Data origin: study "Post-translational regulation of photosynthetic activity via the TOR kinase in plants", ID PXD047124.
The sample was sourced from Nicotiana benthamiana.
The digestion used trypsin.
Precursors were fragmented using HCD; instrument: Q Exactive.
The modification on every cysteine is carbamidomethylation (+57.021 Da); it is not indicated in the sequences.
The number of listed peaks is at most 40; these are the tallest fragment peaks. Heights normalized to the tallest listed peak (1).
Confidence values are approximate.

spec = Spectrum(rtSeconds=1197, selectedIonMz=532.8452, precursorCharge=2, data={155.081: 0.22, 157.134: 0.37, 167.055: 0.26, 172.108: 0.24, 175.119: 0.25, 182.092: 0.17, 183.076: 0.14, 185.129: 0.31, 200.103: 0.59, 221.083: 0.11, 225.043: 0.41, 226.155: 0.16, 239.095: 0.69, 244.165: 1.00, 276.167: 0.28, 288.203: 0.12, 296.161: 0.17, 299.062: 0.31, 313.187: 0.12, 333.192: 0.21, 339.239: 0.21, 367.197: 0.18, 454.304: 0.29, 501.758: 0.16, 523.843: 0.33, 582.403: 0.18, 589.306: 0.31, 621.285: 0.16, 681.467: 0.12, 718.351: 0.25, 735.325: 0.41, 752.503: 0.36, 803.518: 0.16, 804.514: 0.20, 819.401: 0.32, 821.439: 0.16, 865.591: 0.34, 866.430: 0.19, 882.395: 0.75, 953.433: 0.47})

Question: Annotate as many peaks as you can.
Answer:
244.165 → y2 +PK
454.304 → y4 +PI
582.403 → y5 +K
681.467 → y6 +V
752.503 → y7 +A
865.591 → y8 +I
200.103 → b2 +QA
313.187 → b3 +I
226.155 → y2-H2O
339.239 → y3-H2O
182.092 → b2-H2O
183.076 → b2-NH3
296.161 → b3-NH3
367.197 → b4-NH3
803.518 → b8-H2O
172.108 → a2
523.843 → p-H2O 2+

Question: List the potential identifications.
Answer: QAIAVKPIPK (confident)